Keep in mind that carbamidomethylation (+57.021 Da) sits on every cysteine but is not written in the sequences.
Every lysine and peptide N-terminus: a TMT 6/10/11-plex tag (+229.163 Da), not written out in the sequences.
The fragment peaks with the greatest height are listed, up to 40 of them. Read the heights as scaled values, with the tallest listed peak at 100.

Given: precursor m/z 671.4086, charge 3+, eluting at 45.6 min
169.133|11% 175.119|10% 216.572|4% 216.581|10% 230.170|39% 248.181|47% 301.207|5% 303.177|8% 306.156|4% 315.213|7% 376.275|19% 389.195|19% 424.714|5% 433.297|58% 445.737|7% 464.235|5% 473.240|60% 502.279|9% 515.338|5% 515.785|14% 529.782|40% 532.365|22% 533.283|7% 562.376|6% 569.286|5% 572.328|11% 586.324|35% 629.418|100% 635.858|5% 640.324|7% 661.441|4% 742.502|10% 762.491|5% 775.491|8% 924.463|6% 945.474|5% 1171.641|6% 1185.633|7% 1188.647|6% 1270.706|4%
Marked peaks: 376.275 [y1], 433.297 [y2], 532.365 [y3], 629.418 [y4], 315.213 [y4++], 742.502 [y5], 945.474 [b7], 473.240 [b7++], 529.782 [b8++], 1171.641 [b9], 586.324 [b9++], 1270.706 [b10], 635.858 [b10++], 515.338 [y3-NH3], 464.235 [b7-H2O++], 230.170 [intact tag]
Candidate peptides:
* PAHASHDILVIPVGK	near certain
Modifications: only the fixed ones; Matched intensity: 65%; Backbone bonds with an ion: 8 of 14; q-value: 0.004; Protein match: Hemocyanin type 1 (A0A7R6RYX0); Observed mass: 2011.204 Da

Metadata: Sample source (organism): Haliotis discus hannai. Sample details: run type: fraction series; material: cerebral ganglion; time of day: 00:00 (group D) and 12:00 (group L) mixed in TMT set. Cleavage enzyme: trypsin. Mass spectrometer: LTQ FT. Fragmentation method: HCD.